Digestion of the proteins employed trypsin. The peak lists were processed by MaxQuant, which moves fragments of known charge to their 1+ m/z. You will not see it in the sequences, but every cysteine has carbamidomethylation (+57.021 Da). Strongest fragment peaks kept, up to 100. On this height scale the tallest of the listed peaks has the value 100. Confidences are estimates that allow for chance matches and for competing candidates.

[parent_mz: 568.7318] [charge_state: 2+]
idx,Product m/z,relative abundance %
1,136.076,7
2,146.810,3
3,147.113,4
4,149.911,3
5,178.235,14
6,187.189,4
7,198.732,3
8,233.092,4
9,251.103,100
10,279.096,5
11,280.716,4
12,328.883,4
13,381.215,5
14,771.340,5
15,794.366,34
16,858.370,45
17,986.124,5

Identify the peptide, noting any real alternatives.
#1 DYSDQM(ox)FSK - confident

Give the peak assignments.
136.076 -> immonium Y, 147.113 -> y1, 251.103 -> a2, 279.096 -> b2, 381.215 -> y3, 771.340 -> y6, 794.366 -> y7-CH4SO, 858.370 -> y7